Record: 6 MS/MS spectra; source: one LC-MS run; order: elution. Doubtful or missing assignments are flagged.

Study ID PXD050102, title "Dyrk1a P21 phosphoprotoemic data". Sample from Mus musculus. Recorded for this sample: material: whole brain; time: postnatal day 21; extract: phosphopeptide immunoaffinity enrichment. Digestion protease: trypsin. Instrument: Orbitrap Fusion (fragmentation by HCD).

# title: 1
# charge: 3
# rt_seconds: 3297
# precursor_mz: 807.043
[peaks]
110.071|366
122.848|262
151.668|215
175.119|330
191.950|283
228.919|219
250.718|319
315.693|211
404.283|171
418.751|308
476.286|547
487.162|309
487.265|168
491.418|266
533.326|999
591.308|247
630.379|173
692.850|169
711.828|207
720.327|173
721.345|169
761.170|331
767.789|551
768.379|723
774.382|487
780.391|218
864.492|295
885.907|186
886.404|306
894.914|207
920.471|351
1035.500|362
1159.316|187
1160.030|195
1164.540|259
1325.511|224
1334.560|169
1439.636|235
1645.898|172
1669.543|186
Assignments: 175.119 (y1); 476.286 (y4); 591.308 (y5); 920.471 (y8); 1035.500 (y9); 1164.540 (y10); 404.283 (b1); 533.326 (b2); 630.379 (b3); 864.492 (b5); 894.914 (y16-H3PO4++); 774.382 (p-H3PO4+++); 110.071 (immonium H)
Proposed sequence: [+304.2071]-VEPPHS[+79.9663]SHEDLTDDLSTR (possible) / [+304.2071]-VEPPHSS[+79.9663]HEDLTDDLSTR (possible)
The fragments leave the site open.
Taxon: Mus musculus; Measured neutral mass: 2418.107 Da

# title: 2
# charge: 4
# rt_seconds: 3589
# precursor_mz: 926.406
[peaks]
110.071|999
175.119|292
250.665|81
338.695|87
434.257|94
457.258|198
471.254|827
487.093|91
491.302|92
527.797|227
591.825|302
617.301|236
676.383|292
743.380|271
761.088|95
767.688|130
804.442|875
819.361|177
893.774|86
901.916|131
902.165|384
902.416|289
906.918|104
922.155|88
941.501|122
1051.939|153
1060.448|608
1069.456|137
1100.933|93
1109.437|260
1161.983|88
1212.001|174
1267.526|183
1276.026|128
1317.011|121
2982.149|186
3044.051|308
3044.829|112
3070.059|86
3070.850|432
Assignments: 175.119 (y1); 617.301 (y5); 819.361 (y7); 1109.437 (y18++); 434.257 (b1); 676.383 (b3); 804.442 (b4); 941.501 (b5); 471.254 (b5++); 527.797 (b6++); 591.825 (b7++); 743.380 (b10++); 1060.448 (y18-H3PO4++); 1100.933 (y18-NH3++); 1212.001 (y21-H3PO4++); 1276.026 (y22-H3PO4++); 901.916 (p-H3PO4++++); 922.155 (p-NH3++++); 110.071 (immonium H); 902.165 (p-H3PO4++++ iso1); 902.416 (p-H3PO4++++ iso2)
Proposed sequence: [+304.2071]-ELEQHIQTSDPENFQSEERS[+79.9663]DSDVNNDR (possible) / [+304.2071]-ELEQHIQTSDPENFQS[+79.9663]EERSDSDVNNDR (possible)
The fragments leave the site open.
Taxon: Mus musculus; Measured neutral mass: 3701.595 Da

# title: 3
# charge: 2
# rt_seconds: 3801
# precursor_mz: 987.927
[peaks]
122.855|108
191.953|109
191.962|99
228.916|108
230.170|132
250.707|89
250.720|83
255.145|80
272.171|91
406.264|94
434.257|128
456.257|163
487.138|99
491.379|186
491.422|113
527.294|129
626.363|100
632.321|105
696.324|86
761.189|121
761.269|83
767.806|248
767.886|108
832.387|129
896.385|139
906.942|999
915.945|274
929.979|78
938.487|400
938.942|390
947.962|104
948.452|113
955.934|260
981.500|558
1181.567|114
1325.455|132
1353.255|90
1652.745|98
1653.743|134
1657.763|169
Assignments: 272.171 (y2); 456.257 (y4); 527.294 (y5); 626.363 (y6); 981.500 (y9); 434.257 (b1); 696.324 (b3); 255.145 (y2-NH3); 1181.567 (y11-H3PO4); 632.321 (b3-CH4SO); 896.385 (b5-H3PO4); 406.264 (a1); 938.942 (p-H3PO4++); 955.934 (p-CH4SO++)
Proposed sequence: [+304.2071]-EM[+15.9949]DMS[+79.9663]PEEVAPSPR (confident)
Backbone bonds with an ion: 7 of 13; Taxon: Mus musculus; Measured neutral mass: 1973.839 Da

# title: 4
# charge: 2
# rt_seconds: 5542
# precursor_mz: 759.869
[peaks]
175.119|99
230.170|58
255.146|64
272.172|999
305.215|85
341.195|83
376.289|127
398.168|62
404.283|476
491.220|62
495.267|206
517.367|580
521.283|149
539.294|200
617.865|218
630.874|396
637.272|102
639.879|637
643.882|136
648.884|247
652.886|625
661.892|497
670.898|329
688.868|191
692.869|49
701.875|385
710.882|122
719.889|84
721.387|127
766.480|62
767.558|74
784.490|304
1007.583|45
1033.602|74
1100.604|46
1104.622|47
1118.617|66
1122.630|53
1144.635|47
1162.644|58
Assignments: 175.119 (y1); 272.172 (y2); 637.272 (y5); 404.283 (b1); 517.367 (b2); 255.146 (y2-NH3); 341.195 (y3-H3PO4); 539.294 (y5-H3PO4); 784.490 (b5-H3PO4); 376.289 (a1); 710.882 (p-H3PO4++); 305.215 (cleaved tag)
Proposed sequence: [+304.2071]-VLPTS[+79.9663]PTS[+79.9663]PR (probable) / [+304.2071]-VLPT[+79.9663]SPTS[+79.9663]PR (unlikely)
The fragments leave the site open.
Backbone bonds with an ion: 5 of 9; Taxon: Mus musculus; Measured neutral mass: 1517.723 Da

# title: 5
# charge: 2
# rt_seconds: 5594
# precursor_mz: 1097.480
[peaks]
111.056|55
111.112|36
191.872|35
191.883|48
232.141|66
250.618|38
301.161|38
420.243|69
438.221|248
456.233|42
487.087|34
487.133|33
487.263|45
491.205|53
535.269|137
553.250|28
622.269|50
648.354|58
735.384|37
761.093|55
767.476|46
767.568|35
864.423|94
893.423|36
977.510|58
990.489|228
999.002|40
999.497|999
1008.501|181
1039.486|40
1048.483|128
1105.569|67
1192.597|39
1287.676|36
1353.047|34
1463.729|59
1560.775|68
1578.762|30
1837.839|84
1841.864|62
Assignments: 232.141 (y2); 420.243 (b1); 535.269 (b2); 648.354 (b3); 735.384 (b4); 864.423 (b5); 977.510 (b6); 1105.569 (b7); 1192.597 (b8); 301.161 (y3-H3PO4); 438.221 (y4-H3PO4); 553.250 (y5-H3PO4); 1287.676 (b9-H2O); 1560.775 (b12-H3PO4); 1048.483 (p-H3PO4++)
Proposed sequence: [+304.2071]-DDISEIQSLAS[+79.9663]DHS[+79.9663]GR (probable) / [+304.2071]-DDISEIQS[+79.9663]LASDHS[+79.9663]GR (unlikely)
The fragments leave the site open.
Backbone bonds with an ion: 9 of 15; Taxon: Mus musculus; Measured neutral mass: 2192.945 Da

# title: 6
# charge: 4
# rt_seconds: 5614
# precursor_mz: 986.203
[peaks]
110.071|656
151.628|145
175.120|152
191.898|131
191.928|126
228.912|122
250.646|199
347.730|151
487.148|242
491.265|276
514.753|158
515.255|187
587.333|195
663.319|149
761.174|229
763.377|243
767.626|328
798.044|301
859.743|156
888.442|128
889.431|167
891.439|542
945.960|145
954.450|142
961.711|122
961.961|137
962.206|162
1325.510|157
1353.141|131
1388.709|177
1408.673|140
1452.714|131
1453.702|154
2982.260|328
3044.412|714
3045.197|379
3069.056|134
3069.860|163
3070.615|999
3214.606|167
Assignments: 175.120 (y1); 1452.714 (y12); 763.377 (b4); 891.439 (b5); 514.753 (b6++); 663.319 (b9++); 1388.709 (y12-CH4SO); 961.711 (p-H3PO4++++); 110.071 (immonium H); 515.255 (b6++ iso1); 961.961 (p-H3PO4++++ iso1); 962.206 (p-H3PO4++++ iso2)
Proposed sequence: [+304.2071]-EAEEQHPEAVNWEDRPST[+79.9663]PTILGYEVM[+15.9949]EER (unlikely) / [+304.2071]-EAEEQHPEAVNWEDRPSTPTILGY[+79.9663]EVM[+15.9949]EER (unlikely) / [+304.2071]-EAEEQHPEAVNWEDRPS[+79.9663]TPTILGYEVM[+15.9949]EER (unlikely)
The fragments leave the site open.
Measured neutral mass: 3940.783 Da